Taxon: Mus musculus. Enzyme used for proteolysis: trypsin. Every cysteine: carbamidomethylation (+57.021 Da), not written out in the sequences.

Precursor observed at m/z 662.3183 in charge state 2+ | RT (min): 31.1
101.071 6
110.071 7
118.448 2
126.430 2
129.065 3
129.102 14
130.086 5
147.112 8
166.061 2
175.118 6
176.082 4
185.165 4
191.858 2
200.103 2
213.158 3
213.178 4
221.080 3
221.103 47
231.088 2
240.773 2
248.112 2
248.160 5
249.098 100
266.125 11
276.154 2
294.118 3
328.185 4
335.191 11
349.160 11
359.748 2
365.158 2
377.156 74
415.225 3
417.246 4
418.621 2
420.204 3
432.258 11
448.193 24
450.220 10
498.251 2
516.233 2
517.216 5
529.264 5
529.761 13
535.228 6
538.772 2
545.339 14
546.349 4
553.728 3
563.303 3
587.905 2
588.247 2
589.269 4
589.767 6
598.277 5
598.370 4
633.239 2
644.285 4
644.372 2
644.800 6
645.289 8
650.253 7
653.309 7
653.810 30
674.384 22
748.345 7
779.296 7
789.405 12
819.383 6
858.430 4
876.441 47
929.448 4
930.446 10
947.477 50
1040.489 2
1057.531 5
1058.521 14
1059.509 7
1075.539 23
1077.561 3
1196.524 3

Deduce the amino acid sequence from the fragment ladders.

The precursor's neutral mass is 1322.622 Da, given m/z 662.3183 and charge 2+.

y-ion series, C-terminus onward, starting at 19.018 (water plus a proton):
y1 147.112: +128.094 = K
y2 276.154: +129.042 = E
y3 432.258: +156.104 = R
y4 545.339: +113.081 = L/I
y5 674.384: +129.045 = E
y6 789.405: +115.021 = D
y7 876.441: +87.036 = S
y8 947.477: +71.036 = A
y9 1075.539: +128.062 = Q
Whole peptide (MH+) minus the last y ion: 248.09 = perhaps M(+15.99) + T (order unknown)

Starting from a proton (1.007), the b series reads from the N-terminus:
b2 249.098: +248.091 = perhaps M(+15.99) + T (order unknown)
b3 377.156: +128.058 = Q
b4 448.193: +71.037 = A
b5 535.228: +87.035 = S
b6 650.253: +115.025 = D
b7 779.296: +129.043 = E

Reading, N- to C-terminus: (248.091 Da)QASDELREK (unresolved stretches are given as masses). I and L are not distinguished.

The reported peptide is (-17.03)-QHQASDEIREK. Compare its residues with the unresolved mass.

- (-17.03)-QH: calculated 248.091, observed 248.091
Calculated mass 1322.621 Da; observed 1322.622 Da.

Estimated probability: 0.99
Peaks accounted for: 147.112: y1, 276.154: y2, 432.258: y3, 545.339: y4, 674.384: y5, 789.405: y6, 876.441: y7, 947.477: y8, 1075.539: y9, 249.098: b2, 377.156: b3, 448.193: b4, 535.228: b5, 650.253: b6, 779.296: b7, 589.269: b10 2+, 129.102: y1-H2O, 130.086: y1-NH3, 415.225: y3-NH3, 858.430: y7-H2O, 930.446: y8-NH3, 1057.531: y9-H2O, 1058.521: y9-NH3, 529.264: y9-H2O 2+, 529.761: y9-NH3 2+, 231.088: b2-H2O, 517.216: b5-H2O, 516.233: b9-NH3 2+, 221.103: a2, 349.160: a3, 653.309: precursor-H2O 2+, 653.810: precursor-NH3 2+, 200.103: QA internal, 266.125: HQ internal, 101.071: immonium Q, 110.071: immonium H